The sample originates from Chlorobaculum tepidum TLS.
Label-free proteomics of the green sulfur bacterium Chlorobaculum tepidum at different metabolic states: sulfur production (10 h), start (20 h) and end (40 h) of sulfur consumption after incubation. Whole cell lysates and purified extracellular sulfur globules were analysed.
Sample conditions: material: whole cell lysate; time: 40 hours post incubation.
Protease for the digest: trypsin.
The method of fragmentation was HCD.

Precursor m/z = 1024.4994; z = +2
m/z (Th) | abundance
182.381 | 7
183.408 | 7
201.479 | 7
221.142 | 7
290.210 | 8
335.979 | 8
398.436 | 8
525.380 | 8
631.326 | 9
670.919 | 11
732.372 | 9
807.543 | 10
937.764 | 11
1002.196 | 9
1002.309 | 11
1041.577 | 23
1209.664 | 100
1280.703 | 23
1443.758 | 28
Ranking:
1) NTGGM(ox)GAYAPAPLVTPEVMR, probability 90%
PTMs: oxidation on M5
Elemental formula: C88H142N24O28S2
Theoretical neutral mass: 2046.9867 Da
Error: -1.2 ppm
Explained intensity: 63%
Bond coverage: 6 of 19
Protein match: Phosphoribosylamine--glycine ligase (purD, Q8KBV8)
Measured neutral mass: 2046.984 Da
Residues whose order the peaks leave open: N1-A7, P10-A11, P12-V14, P16-R20
Annotation: 1209.664 is y11+, 1443.758 is y13+, 1041.577 is y9+, 1280.703 is y12+, 631.326 is y5+, 732.372 is y6+